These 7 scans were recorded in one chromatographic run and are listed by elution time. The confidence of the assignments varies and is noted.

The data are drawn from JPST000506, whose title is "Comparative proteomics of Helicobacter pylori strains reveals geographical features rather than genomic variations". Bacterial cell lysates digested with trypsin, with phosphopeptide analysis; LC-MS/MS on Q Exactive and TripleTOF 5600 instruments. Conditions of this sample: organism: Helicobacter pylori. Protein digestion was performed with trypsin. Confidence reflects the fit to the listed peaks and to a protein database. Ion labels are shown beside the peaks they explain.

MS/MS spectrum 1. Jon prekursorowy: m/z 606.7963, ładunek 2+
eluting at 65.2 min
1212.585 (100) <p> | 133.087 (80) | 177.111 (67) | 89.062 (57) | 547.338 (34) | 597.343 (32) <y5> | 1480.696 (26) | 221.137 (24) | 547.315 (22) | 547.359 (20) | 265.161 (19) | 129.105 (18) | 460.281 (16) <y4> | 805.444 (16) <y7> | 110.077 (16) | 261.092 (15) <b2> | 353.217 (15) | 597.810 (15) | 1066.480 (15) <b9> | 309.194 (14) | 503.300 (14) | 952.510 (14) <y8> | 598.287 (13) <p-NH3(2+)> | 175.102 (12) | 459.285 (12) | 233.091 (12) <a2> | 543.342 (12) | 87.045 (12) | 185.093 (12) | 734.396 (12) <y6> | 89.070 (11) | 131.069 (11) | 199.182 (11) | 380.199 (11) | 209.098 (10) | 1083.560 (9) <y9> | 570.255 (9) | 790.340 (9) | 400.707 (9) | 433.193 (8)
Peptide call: EMFAHHGK[Carbamidomethyl]AK
Chance of being right: 60%
Other contenders: EMFAHH[Carbamidomethyl]GKAK (10%); something else (30%)

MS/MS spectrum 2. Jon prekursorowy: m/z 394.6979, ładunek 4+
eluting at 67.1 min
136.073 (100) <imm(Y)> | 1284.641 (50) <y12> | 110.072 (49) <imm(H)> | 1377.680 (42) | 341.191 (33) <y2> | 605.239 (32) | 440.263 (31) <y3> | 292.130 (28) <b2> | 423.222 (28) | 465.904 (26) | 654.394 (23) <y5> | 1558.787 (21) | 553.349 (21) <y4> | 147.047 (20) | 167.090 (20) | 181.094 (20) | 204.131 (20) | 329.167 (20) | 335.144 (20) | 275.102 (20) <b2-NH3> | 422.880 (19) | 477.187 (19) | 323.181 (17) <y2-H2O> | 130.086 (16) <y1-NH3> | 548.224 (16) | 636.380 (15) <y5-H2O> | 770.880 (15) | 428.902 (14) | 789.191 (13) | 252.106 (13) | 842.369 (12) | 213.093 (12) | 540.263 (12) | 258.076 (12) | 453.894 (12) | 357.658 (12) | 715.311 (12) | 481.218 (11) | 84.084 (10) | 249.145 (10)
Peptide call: YQGGHNAGHTIVH[Carbamidomethyl]K
Chance of being right: 30%
Other contenders: YQGGHNAGHTIVHK[Carbamidomethyl] (10%); something else (60%)

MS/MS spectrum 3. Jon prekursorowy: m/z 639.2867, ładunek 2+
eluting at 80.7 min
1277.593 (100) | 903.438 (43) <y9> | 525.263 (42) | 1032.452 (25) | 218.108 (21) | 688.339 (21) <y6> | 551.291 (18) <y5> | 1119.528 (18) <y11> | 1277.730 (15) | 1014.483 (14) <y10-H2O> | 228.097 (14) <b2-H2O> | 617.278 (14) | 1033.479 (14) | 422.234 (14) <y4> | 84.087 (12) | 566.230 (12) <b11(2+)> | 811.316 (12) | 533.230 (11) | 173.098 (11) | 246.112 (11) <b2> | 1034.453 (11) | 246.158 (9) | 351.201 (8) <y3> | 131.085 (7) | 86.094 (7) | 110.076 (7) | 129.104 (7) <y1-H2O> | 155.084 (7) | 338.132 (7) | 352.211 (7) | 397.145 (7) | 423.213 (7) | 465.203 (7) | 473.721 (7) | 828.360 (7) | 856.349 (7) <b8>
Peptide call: [Carbamidomethyl]-TSEGGTHEAGFK
Chance of being right: 85%
Other contenders: something else (15%)
Molecular formula: C53H80N16O21
Taxon: Helicobacter pylori

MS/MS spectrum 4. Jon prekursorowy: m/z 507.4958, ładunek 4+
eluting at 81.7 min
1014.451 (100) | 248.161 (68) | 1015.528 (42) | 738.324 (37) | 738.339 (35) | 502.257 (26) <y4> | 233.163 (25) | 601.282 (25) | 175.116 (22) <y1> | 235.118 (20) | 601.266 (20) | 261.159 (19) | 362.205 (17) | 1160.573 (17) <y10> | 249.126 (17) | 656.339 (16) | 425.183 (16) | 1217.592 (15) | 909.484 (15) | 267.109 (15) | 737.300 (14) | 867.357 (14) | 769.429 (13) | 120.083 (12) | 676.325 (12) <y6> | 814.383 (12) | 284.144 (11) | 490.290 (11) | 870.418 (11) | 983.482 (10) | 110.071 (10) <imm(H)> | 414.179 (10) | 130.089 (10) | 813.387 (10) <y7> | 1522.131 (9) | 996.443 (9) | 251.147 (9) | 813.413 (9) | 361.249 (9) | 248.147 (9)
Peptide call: [Carbamidomethyl]-TAHQSSPTPHIHSSPTER
Chance of being right: 10%
Other contenders: TAHQSSPTPHIH[Carbamidomethyl]SSPTER (10%); TAH[Carbamidomethyl]QSSPTPHIHSSPTER (10%); TAHQSSPTPH[Carbamidomethyl]IHSSPTER (5%); something else (65%)

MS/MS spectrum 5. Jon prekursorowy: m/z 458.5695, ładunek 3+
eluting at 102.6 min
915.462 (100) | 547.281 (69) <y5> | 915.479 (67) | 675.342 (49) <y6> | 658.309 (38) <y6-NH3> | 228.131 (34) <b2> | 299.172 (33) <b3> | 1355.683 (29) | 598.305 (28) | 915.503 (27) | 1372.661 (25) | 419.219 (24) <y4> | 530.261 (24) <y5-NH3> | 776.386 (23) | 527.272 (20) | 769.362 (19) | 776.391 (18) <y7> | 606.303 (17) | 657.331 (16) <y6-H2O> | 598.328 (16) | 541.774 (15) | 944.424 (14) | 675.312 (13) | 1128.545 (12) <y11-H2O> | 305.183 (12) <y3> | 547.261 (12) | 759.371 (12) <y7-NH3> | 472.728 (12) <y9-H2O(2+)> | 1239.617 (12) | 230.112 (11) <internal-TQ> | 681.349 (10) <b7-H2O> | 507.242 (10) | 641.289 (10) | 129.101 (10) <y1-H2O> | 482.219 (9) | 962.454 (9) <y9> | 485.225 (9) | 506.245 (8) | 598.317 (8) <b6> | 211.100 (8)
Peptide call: VQALN[Deamidated]ATQQNSAK
Chance of being right: 95%
Molecular formula: C56H96N18O22

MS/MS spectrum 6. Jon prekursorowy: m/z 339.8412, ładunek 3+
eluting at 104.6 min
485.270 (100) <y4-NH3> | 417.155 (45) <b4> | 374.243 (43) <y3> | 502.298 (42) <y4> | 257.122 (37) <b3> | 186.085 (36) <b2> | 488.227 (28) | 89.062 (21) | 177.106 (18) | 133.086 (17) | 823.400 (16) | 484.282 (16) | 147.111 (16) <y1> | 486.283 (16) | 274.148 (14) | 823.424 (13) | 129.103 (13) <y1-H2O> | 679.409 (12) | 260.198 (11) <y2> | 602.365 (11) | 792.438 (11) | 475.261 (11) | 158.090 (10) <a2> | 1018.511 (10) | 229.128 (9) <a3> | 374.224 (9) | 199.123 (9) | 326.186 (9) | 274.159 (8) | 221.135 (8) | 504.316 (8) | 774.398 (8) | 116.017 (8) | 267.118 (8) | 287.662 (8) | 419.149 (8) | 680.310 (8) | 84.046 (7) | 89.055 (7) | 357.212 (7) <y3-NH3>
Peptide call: [Carbamidomethyl]-GAAC[Carbamidomethyl]VQNLK
Chance of being right: 75%
Other contenders: something else (25%)

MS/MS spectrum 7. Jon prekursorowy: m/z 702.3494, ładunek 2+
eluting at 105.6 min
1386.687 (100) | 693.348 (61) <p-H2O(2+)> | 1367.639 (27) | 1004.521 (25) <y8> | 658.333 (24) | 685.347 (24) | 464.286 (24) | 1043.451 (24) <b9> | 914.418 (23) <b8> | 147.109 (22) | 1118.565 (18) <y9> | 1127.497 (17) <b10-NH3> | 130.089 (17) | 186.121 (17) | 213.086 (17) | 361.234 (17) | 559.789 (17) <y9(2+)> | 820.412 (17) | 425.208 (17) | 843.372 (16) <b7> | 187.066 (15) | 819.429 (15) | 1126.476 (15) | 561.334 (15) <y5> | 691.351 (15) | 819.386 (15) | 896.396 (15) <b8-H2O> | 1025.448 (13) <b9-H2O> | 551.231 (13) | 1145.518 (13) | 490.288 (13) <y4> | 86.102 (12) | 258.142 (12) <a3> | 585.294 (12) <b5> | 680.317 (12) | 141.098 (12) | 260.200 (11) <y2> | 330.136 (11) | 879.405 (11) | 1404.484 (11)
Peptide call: EGVNK[Carbamidomethyl]EEAETIK
Chance of being right: 40%
Other contenders: EGVNKE[Carbamidomethyl]EAETIK (15%); EGVNKEE[Carbamidomethyl]AETIK (15%); something else (30%)